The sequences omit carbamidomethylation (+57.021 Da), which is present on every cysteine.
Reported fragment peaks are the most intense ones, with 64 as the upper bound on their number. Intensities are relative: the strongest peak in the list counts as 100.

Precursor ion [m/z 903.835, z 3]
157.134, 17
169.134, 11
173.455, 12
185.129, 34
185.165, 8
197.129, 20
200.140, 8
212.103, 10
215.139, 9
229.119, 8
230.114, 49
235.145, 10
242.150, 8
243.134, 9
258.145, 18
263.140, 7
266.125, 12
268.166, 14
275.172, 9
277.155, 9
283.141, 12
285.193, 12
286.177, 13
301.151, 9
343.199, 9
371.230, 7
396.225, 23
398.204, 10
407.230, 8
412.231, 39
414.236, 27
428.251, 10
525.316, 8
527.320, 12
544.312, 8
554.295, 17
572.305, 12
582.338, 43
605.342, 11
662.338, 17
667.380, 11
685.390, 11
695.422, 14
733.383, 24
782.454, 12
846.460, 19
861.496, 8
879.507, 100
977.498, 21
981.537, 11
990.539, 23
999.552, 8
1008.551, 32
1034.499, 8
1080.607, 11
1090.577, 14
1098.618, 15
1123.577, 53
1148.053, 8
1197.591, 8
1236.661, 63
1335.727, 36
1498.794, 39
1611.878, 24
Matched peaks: 275.172: y(2) | 412.231: y(3) | 525.316: y(4) | 582.338: y(5) | 695.422: y(6) | 782.454: y(7) | 879.507: y(8) | 1008.551: y(9) | 1123.577: y(10) | 1236.661: y(11) | 1335.727: y(12) | 1498.794: y(13) | 1611.878: y(14) | 185.129: b(2) | 286.177: b(3) | 414.236: b(4) | 527.320: b(5) | 999.552: b(11) | 1098.618: b(12) | 258.145: y(2)-NH3 | 861.496: y(8)-H2O | 990.539: y(9)-H2O | 268.166: b(3)-H2O | 396.225: b(4)-H2O | 981.537: b(11)-H2O | 1080.607: b(12)-H2O | 157.134: a(2) | 197.129: int. LT-H2O | 212.103: int. TQ-H2O | 215.139: int. LT | 229.119: int. LD | 230.114: int. TQ | 235.145: int. YV-CO | 242.150: int. QI | 263.140: int. YV | 266.125: int. HQ | 277.155: int. LY | 283.141: int. ATQ-H2O | 301.151: int. ATQ | 343.199: int. TQI | 371.230: int. LTGV | 605.342: int. PSIGLH
Sequences that fit:
#1 LATQIGSGLTGVLYVLDEPSIGLHQK [secure]
Elemental formula: C122H201N31O38
Explained intensity: 77%
Bond coverage: 18 of 25
Protein's organism: Fusobacterium nucleatum
Observed mass: 2708.483 Da

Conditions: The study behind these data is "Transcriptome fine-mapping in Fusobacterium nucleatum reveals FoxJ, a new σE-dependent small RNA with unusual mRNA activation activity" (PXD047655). Sample from Fusobacterium nucleatum subsp. nucleatum ATCC 23726. Conditions of this sample: strain: ATCC 23726; material: cells; genome: NZ_CP028109.1. The peptides come from proteins digested with trypsin. MS2 spectra: HCD, acquired on Orbitrap Fusion.